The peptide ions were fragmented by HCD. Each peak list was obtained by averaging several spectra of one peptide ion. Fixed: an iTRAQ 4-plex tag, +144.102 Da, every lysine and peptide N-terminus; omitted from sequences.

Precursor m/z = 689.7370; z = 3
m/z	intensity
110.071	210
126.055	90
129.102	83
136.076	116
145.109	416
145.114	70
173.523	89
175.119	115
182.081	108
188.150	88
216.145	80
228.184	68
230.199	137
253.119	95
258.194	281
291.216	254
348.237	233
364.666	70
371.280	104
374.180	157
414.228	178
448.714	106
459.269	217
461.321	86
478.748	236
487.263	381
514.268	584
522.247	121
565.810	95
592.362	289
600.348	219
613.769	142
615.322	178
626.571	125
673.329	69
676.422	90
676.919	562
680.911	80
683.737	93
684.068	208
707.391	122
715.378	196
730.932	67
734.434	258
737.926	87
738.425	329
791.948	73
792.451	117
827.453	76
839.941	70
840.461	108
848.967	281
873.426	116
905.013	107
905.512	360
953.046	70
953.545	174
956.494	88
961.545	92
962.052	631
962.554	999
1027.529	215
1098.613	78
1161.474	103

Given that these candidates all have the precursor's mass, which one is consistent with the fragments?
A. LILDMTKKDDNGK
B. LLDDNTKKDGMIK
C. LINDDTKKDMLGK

Which one? C, LINDDTKKDMLGK.

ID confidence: 0.99
Explained peaks: [(145.109, "cleaved tag"), (230.199, "a1"), (258.194, "b1"), (291.216, "y1"), (348.237, "y2"), (371.280, "b2"), (461.321, "y3"), (592.362, "y4"), (600.348, "b4"), (676.919, "y8++"), (680.911, "b8++"), (683.737, "p-H2O+++"), (684.068, "p-NH3+++"), (707.391, "y5"), (715.378, "b5"), (734.434, "y9++"), (738.425, "b9++"), (791.948, "y10++"), (792.451, "y10++ iso1"), (840.461, "y11-NH3++"), (848.967, "y11++"), (905.512, "y12++"), (962.554, "y6-NH3")]